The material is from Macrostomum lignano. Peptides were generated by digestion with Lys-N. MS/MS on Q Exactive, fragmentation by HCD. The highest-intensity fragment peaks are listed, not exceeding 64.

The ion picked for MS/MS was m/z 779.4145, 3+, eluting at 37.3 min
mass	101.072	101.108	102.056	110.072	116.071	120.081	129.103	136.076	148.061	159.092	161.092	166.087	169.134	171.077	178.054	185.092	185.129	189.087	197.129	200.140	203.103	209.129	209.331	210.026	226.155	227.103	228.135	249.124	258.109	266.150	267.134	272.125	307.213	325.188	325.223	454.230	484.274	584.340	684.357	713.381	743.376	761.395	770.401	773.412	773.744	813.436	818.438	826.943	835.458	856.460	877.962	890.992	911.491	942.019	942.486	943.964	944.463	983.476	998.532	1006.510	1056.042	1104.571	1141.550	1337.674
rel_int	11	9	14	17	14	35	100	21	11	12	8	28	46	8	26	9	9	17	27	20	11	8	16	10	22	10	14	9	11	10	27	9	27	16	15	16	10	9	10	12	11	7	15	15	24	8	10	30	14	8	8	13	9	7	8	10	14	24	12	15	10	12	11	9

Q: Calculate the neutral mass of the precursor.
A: That works out to 2335.222 Da: (m/z − 1.00728) × 3.

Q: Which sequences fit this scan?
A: KPVQEISEAGGRWTIKTTSTF, probability 0.99

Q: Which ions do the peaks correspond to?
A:
166.087	y1
267.134	y2
684.357	y6
713.381	y13²⁺
877.962	y16²⁺
942.486	y17²⁺
1006.510	y18²⁺
1056.042	y19²⁺
1104.571	y20²⁺
226.155	b2
325.223	b3
911.491	b8
770.401	b14²⁺
826.943	b15²⁺
890.992	b16²⁺
249.124	y2-H2O
209.129	b2-NH3
307.213	b3-H2O
761.395	b14-H2O²⁺
818.438	b15-NH3²⁺
101.108	a1
773.412	parent-H2O³⁺
773.744	parent-NH3³⁺
258.109	int. EAG
325.188	int. PVQ
454.230	int. PVQE
101.072	Q immonium
102.056	E immonium
120.081	F immonium
159.092	W immonium

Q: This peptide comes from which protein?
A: FABP domain-containing protein (A0A1I8IW94), residues 228 to 248 (other genes whose proteins hold it: 1).

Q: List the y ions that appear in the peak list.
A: y1, y2, y6, y13, y16, y17, y18, y19 and y20.

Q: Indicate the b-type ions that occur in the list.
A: b2, b3, b8, b14, b15 and b16.